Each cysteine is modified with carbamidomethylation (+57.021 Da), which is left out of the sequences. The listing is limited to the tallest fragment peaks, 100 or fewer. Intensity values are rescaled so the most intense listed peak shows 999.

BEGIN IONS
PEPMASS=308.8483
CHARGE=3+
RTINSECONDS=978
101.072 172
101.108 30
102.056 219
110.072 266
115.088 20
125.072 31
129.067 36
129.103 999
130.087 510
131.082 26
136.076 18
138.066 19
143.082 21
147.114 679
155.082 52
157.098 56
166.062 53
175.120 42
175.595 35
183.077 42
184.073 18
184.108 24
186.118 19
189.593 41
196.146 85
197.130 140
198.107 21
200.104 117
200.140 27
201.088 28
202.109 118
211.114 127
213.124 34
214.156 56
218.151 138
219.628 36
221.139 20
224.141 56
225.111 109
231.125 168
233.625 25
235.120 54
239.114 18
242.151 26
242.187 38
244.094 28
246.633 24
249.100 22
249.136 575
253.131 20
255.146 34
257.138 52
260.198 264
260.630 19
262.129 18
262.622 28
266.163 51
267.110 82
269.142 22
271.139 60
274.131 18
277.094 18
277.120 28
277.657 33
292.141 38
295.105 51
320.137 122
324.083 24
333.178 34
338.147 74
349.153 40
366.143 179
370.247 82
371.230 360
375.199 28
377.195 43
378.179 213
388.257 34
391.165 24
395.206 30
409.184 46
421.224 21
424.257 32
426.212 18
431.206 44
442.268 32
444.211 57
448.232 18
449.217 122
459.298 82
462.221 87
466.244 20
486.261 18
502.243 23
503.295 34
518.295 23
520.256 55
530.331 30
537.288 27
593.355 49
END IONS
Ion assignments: 101.072 is imm. Q, 101.108 is a1, 102.056 is imm. E, 110.072 is imm. H, 115.088 is int(AA-CO), 125.072 is b2-NH3++, 129.103 is y1-H2O, 130.087 is y1-NH3, 143.082 is int(AA), 147.114 is y1, 183.077 is int(EA-H2O), 186.118 is y3-NH3++, 189.593 is b3-NH3++, 198.107 is b3++, 200.104 is int(AQ), 201.088 is int(EA), 214.156 is int(QL-CO), 225.111 is b4-NH3++, 233.625 is b4++, 239.114 is int(HE-CO), 242.151 is int(QL), 242.187 is y2-H2O, 249.100 is int(HE-H2O), 249.136 is b2-NH3, 260.198 is y2, 260.630 is b5-NH3++, 266.163 is b2, 267.110 is int(HE), 269.142 is b5++, 271.139 is int(AAQ), 320.137 is int(HEA-H2O), 333.178 is b6++, 338.147 is int(HEA), 370.247 is y3-H2O, 371.230 is y3-NH3, 377.195 is b3-H2O, 378.179 is b3-NH3, 388.257 is y3, 395.206 is b3, 409.184 is int(HEAA), 442.268 is y4-NH3, 448.232 is b4-H2O, 449.217 is b4-NH3, 459.298 is y4, 466.244 is b4, 520.256 is b5-NH3, 530.331 is y5, 537.288 is b5
Candidate sequences:
1) KHEAAQLK	secure, 99%
Mods: none | Chemical formula: C40H69N13O12 | Calculated mass: 923.5189 Da | Precursor error: +4.5 ppm | Backbone bonds with an ion: 6 of 7

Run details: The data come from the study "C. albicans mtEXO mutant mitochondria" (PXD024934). The origin of the sample is Candida albicans. Recorded for this sample: material: isolated mitochondria; extract: FASP trypsin digest. The protease here was trypsin. The spectra come from LTQ Orbitrap Elite, and fragmentation was by HCD.